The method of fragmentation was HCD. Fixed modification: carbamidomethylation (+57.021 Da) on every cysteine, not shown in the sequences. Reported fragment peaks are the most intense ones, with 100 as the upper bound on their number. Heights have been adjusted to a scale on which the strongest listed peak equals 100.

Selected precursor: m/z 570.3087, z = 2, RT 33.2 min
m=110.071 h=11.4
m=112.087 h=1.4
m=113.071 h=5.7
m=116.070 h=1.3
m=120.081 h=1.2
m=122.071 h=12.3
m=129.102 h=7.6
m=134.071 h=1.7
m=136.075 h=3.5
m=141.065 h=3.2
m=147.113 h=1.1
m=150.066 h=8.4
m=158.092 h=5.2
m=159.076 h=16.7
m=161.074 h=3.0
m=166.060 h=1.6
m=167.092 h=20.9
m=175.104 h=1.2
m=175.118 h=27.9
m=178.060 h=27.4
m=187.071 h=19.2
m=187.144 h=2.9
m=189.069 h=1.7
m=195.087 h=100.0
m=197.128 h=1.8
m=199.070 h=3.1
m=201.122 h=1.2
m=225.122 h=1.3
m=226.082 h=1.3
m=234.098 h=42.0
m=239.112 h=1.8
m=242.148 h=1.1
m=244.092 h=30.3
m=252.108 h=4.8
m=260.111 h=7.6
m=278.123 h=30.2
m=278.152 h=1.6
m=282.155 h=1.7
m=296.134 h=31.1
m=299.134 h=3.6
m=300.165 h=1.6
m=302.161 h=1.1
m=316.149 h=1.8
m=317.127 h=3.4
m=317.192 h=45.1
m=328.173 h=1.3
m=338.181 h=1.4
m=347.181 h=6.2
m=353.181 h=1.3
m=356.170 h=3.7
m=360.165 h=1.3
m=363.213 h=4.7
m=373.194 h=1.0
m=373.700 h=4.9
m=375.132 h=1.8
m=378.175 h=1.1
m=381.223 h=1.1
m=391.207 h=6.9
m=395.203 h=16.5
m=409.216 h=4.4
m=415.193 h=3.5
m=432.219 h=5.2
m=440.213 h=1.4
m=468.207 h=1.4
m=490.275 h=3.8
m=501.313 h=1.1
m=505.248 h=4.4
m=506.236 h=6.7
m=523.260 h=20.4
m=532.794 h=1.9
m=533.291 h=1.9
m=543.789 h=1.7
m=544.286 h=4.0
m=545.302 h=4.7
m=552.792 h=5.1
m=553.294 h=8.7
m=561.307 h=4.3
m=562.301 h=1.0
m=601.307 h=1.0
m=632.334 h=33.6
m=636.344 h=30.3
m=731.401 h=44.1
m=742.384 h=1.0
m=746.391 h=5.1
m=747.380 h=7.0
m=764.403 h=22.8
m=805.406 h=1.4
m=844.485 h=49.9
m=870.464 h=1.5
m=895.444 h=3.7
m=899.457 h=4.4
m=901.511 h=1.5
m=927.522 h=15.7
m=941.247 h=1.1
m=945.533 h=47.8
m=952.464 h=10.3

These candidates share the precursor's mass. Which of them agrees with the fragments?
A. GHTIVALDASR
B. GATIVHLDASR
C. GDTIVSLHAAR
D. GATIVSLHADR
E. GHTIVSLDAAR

Final answer: E, GHTIVSLDAAR.

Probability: 99%
Assignments:
ion	m/z
imm H	110.071
imm R-NH3	112.087
y1-NH3	158.092
internal-DA-CO	159.076
a2	167.092
y1	175.118
internal-DA	187.071
b2	195.087
internal-SL	201.122
internal-HT	239.112
b3-H2O	278.123
b3	296.134
y3-NH3	300.165
internal-SLD	316.149
y3	317.192
a4	381.223
b4-H2O	391.207
b4	409.216
y4-NH3	415.193
y4	432.219
b5-H2O	490.275
y10-H2O(2+)	532.794
y10-NH3(2+)	533.291
y5	545.302
parent-H2O(2+)	561.307
y6	632.334
y7	731.401
y8	844.485
y9-H2O	927.522
y9	945.533